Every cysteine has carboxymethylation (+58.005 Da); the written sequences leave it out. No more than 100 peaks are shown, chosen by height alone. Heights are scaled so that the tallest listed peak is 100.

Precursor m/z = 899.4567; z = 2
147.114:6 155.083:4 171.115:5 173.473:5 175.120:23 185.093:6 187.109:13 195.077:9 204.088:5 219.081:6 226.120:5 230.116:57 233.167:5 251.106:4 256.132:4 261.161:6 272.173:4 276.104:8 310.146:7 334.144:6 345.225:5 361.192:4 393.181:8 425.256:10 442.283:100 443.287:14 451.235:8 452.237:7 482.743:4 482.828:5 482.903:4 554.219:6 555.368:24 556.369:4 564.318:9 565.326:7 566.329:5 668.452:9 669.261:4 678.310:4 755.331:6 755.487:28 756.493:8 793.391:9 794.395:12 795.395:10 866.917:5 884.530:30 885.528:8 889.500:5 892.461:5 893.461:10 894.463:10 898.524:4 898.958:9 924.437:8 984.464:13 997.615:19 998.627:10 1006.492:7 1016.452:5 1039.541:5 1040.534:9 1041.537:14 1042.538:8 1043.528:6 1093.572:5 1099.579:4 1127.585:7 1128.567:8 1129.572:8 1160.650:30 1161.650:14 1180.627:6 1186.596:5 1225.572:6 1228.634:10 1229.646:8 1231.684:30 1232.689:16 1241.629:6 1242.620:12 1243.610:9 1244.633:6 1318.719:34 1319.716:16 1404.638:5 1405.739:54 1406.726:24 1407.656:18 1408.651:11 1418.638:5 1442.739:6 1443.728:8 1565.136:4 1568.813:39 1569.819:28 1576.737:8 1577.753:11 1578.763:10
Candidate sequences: {"TQYSSAM[+31.9898]LESLLPGIR": "fairly high, 90%"}
Monoisotopic mass: 1796.8978 Da
Precursor error: +0.6 ppm
Bond coverage: 13 of 15
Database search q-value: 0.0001
Residues the ladder does not order: T1-Q2, G14-I15
Identified fragments: 175.120 (y1), 345.225 (y3), 442.283 (y4), 555.368 (y5), 668.452 (y6), 755.487 (y7), 884.530 (y8), 997.615 (y9), 1160.650 (y10), 1231.684 (y11), 1318.719 (y12), 1405.739 (y13), 1568.813 (y14), 230.116 (b2), 393.181 (b3), 425.256 (y4-NH3), 155.083 (internal PG), 171.115 (internal GI), 251.106 (internal YS), 443.287 (y4 iso1), 556.369 (y5 iso1), 756.493 (y7 iso1), 885.528 (y8 iso1), 998.627 (y9 iso1), 1161.650 (y10 iso1), 1232.689 (y11 iso1), 1319.716 (y12 iso1), 1569.819 (y14 iso1)

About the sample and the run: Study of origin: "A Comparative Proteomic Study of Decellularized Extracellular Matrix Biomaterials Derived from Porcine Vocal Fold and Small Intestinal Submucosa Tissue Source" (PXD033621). The sample was prepared from Sus scrofa. Enzyme: trypsin. What were the spectra measured on? Orbitrap Fusion.